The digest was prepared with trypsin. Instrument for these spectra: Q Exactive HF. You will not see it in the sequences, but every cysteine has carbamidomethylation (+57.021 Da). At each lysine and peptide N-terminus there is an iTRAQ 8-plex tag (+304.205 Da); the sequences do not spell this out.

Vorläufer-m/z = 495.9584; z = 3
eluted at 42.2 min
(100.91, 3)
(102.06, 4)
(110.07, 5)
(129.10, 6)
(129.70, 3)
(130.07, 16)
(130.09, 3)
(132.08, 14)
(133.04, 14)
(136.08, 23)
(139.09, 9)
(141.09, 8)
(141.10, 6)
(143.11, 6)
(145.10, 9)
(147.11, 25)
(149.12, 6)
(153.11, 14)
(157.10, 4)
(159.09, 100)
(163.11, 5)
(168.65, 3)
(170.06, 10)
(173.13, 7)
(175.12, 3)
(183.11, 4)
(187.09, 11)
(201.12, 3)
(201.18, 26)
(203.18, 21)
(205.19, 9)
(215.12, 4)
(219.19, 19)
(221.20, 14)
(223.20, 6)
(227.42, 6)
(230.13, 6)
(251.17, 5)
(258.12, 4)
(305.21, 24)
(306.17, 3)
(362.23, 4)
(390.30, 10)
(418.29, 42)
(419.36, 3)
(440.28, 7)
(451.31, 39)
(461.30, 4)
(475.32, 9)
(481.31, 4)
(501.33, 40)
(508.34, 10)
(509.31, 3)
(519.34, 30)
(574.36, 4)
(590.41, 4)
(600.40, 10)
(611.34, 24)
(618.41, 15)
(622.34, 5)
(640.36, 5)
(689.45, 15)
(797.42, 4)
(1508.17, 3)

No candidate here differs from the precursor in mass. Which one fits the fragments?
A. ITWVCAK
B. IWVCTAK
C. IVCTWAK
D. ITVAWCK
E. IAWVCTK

Answer: D

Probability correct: 0.98
What each peak is:
| m/z | ion |
|---|---|
| 133.04 | immonium C(cam) |
| 159.09 | immonium W |
| 173.13 | TV-CO internal |
| 183.11 | TV-H2O internal |
| 201.12 | TV internal |
| 230.13 | AW-CO internal |
| 258.12 | AW internal |
| 305.21 | whole tag |
| 306.17 | y2^2+ |
| 390.30 | a1 |
| 418.29 | b1 |
| 451.31 | y1 |
| 501.33 | b2-H2O |
| 519.34 | b2 |
| 590.41 | a3 |
| 600.40 | b3-H2O |
| 611.34 | y2 |
| 618.41 | b3 |
| 689.45 | b4 |
| 797.42 | y3 |